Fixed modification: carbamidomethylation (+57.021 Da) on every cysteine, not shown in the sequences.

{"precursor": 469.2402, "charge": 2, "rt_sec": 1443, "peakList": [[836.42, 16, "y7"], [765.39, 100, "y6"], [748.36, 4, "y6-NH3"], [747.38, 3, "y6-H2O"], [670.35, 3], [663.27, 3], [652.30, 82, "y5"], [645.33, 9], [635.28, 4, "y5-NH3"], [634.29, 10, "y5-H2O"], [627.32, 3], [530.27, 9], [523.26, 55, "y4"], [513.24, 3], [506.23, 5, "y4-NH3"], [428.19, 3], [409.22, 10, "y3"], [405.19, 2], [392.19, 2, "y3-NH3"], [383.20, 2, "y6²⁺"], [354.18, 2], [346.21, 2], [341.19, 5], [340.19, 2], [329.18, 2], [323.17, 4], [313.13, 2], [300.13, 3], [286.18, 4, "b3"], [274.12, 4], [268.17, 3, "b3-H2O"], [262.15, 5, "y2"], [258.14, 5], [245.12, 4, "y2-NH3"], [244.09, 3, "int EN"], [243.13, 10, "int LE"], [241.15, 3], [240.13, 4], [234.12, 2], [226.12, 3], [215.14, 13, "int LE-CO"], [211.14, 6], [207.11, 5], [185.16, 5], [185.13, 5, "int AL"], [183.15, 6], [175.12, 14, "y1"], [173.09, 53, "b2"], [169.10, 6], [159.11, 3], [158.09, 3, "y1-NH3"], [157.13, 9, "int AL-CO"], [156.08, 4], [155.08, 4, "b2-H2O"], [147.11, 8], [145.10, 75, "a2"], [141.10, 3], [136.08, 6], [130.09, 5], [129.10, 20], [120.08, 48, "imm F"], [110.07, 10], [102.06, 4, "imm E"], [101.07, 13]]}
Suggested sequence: TALENFSR
Certainty: near certain
Molecular formula: C40H64N12O14; Calculated monoisotopic mass: 936.4665 Da; Precursor mass error: -0.7 ppm; Share of listed intensity explained: 75%; From protein: Leucine-rich repeat-containing protein 14B (LRRC14B, A6NHZ5); Residues: 501-508; Taxon: Homo sapiens; Precursor neutral mass: 936.466 Da; Order taken from the database: none

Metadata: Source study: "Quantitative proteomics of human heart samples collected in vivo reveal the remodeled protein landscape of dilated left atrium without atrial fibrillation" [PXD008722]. organism=Homo sapiens. Protease used: trypsin. For these measurements the instrument was Q Exactive and fragmentation was done by HCD.